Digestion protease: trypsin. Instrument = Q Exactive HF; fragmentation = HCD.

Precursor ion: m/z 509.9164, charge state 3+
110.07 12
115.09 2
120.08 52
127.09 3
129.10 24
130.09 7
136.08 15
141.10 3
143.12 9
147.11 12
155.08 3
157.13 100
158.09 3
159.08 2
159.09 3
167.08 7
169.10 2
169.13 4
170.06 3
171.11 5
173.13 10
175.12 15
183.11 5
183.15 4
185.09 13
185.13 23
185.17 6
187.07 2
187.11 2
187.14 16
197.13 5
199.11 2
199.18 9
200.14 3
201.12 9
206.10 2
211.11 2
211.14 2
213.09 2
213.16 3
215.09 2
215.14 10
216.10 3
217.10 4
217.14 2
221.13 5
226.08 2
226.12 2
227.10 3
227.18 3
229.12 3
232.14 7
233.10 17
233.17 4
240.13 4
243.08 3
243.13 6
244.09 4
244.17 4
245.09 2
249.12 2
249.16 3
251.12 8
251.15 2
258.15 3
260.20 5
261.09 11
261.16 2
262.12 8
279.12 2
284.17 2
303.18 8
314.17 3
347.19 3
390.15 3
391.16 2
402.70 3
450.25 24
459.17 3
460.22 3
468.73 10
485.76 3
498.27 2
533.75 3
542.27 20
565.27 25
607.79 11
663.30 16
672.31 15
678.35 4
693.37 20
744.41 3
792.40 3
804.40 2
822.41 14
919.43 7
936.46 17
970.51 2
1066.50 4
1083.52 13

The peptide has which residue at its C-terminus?
Arginine (R).

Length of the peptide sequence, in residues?
13 residues in total.

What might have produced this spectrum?
AIEMFNEKDFAGR 99%

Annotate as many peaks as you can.
175.12 y1
232.14 y2
303.18 y3
450.25 y4
565.27 y5
693.37 y6
347.19 y6++
822.41 y7
936.46 y8
468.73 y8++
1083.52 y9
542.27 y9++
607.79 y10++
672.31 y11++
185.13 b2
314.17 b3
158.09 y1-NH3
804.40 y7-H2O
402.70 y7-H2O++
919.43 y8-NH3
460.22 y8-NH3++
1066.50 y9-NH3
533.75 y9-NH3++
663.30 y11-H2O++
157.13 a2
215.14 int. IE-CO
216.10 int. NE-CO
226.08 int. NE-H2O
233.10 int. EM-CO
240.13 int. EK-H2O
243.08 int. EM-H2O
243.13 int. IE
244.09 int. NE
251.12 int. MF-CO
258.15 int. EK
261.09 int. EM
262.12 int. FN
279.12 int. MF
391.16 int. FNE
120.08 Imm-F

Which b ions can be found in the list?
b2 and b3.

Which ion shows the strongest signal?
Peak m/z 157.13 -> a2: the first 2 residues (AI), charge 1+, minus CO.

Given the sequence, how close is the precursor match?
m/z (calc) = 509.9135; error = +5.6 ppm.